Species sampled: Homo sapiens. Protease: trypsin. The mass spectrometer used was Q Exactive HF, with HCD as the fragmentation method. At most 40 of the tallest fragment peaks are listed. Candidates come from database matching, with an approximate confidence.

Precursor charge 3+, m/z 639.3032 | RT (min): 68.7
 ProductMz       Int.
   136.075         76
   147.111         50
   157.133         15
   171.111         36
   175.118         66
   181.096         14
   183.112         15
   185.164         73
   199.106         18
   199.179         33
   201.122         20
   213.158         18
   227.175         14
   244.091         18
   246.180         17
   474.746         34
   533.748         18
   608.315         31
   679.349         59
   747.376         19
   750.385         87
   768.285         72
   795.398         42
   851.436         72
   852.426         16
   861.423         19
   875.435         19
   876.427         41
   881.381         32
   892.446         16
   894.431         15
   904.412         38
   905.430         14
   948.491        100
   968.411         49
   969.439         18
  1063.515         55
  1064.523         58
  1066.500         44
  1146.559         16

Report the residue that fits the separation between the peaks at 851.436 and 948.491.
The two peaks differ by 97.055; this matches proline (P), residue mass 97.053.

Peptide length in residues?
Length: 17 residues.

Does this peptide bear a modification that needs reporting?
Yes. Modification list: oxidation on M1 and deamidation on N3.

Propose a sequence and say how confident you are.
M(+15.99)RN(+0.98)GYELSPTAAANFTR - 95%

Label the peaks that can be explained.
175.118: y1; 608.315: y5; 679.349: y6; 750.385: y7; 851.436: y8; 948.491: y9; 474.746: y9++; 768.285: b6; 881.381: b7; 968.411: b8; 876.427: y16-NH3++; 904.412: b8-CH4SO; 171.111: int(PT-CO); 181.096: int(PT-H2O); 183.112: int(LS-H2O); 199.106: int(PT); 201.122: int(LS); 136.075: imm(Y)

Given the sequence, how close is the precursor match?
The theoretical m/z is 639.3037, which gives an error of -0.9 ppm.

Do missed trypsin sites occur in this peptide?
Cleavage was missed after R2, for a total of 1.

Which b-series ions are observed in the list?
b6, b7 and b8.

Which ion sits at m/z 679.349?
That peak, m/z 679.349, is y6: the last 6 residues (AANFTR), charge 1+.